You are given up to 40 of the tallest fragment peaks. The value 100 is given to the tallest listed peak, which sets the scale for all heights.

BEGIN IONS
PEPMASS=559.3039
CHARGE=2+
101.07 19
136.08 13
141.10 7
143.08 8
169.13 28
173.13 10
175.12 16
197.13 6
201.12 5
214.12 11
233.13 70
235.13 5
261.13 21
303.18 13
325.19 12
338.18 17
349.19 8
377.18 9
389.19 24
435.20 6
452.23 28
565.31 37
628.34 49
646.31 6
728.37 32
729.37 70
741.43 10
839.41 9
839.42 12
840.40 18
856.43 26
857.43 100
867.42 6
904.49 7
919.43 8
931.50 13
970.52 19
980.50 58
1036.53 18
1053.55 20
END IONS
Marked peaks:
imm. Q	101.07
imm. Y	136.08
b2	143.08
y1	175.12
b3	214.12
y2	303.18
a4	349.19
b4	377.18
y5	628.34
y6	741.43
y7	904.49
Best match: AAAYIPLDQR
Certainty: near certain, 99%
Matched intensity: 19%
Bonds covered: 6 of 9
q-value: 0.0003
Neutral mass: 1116.593 Da

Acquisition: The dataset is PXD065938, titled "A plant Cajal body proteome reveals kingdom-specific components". This sample is of Nicotiana benthamiana origin. The sample: material: leaf nuclear fractions and isolated Cajal bodies; extract: fluorescence-activated sorted nuclei and particles, crosslink reversed; method: label-free, Orbitrap Exploris 480, top20 HCD; pooled peak list. The digestion used trypsin. Processing: isotope clusters collapsed and converted to charge 1; other peaks left as measured.